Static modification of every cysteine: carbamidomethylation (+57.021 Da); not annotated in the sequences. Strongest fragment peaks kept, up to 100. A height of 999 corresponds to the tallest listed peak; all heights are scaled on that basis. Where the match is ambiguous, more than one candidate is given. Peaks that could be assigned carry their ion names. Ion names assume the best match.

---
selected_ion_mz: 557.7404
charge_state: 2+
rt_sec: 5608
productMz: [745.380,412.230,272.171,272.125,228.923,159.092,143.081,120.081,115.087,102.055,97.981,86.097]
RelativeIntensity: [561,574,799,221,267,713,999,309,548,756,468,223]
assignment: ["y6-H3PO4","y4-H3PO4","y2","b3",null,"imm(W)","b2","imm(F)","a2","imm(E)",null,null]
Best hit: AAEWFAS[Phospho]PR [99%]
Modified residues: phosphorylation on S7; Formula: C48H68N13O16P; Monoisotopic mass: 1113.4645 Da; Matched intensity: 85%; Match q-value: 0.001; Protein: Ras guanyl-releasing protein 3 (rgef-1, Q19770); Position in protein: 553-561; Order taken from the database: W4-S7, P8-R9

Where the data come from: Sample from Caenorhabditis elegans. Conditions of this sample: material: whole animals, neuronal proteins labelled by TurboID; genotype: pan-neuronal pkc-1(A160E) gain of function; pan-neuronal TurboID; time: young adult; extract: streptavidin-enriched proteins, phosphopeptides. Digest: trypsin. The mass spectrometer used was Q Exactive HF, with HCD as the fragmentation method.